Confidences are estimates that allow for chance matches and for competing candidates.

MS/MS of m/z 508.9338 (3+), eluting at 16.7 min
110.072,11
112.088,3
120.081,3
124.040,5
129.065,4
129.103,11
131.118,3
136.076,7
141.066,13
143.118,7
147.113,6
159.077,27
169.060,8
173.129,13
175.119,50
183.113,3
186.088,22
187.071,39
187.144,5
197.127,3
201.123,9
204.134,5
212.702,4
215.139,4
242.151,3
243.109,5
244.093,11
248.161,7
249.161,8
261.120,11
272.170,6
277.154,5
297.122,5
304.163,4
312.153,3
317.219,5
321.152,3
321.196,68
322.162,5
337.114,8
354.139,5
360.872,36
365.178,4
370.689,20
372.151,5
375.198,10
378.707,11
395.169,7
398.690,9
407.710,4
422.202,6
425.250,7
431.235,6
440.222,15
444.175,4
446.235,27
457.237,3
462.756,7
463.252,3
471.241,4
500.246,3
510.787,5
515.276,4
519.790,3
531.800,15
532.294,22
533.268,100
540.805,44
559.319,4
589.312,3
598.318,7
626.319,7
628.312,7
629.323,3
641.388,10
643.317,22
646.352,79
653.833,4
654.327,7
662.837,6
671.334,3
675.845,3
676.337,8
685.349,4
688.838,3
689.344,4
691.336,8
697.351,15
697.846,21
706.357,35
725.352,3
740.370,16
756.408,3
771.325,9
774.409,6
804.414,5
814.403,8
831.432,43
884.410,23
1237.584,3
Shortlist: {"ISEDPARDGPGVRR": "99%"}
Chemical formula: C62H105N23O22
Theoretical neutral mass: 1523.7805 Da
Share of listed intensity explained: 33%
Bond coverage: 7 of 13
Protein: Ryanodine receptor 1 (Ryr1, E9PZQ0)
Protein positions: 2387-2400
Taxon: Mus musculus
Order not shown by the fragments: P5-R7, G9-R13
Interpreted peaks:
m/z 175.119: y1 +R
m/z 641.388: y6
m/z 321.196: y6++
m/z 756.408: y7 +D
m/z 378.707: y7++
m/z 540.805: y10++ +PAR
m/z 598.318: y11++ +D
m/z 662.837: y12++ +E
m/z 706.357: y13++ +S
m/z 471.241: y13+++
m/z 201.123: b2 +IS
m/z 884.410: b8
m/z 675.845: b13++
m/z 531.800: y10-H2O++
m/z 532.294: y10-NH3++
m/z 589.312: y11-H2O++
m/z 653.833: y12-H2O++
m/z 654.327: y12-NH3++
m/z 697.351: y13-H2O++
m/z 697.846: y13-NH3++
m/z 183.113: b2-H2O
m/z 312.153: b3-H2O
m/z 173.129: a2
m/z 440.222: internal DPAR
m/z 112.088: immonium R-NH3
Probable second peptide in the scan: GEGQLSAAER/2 at m/z 509.25, with b2 187.071, b3 244.093, y2 304.163, b4 372.151, y3 375.198, y4 446.235, y5 533.268, y6 646.352, y7 774.409, y8 831.432

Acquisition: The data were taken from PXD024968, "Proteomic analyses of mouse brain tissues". The sample is from Mus musculus. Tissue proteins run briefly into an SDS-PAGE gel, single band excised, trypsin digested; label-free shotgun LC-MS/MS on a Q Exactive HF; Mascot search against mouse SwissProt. The protein sample was treated with trypsin for digestion. MS2 spectra: HCD, acquired on Q Exactive HF.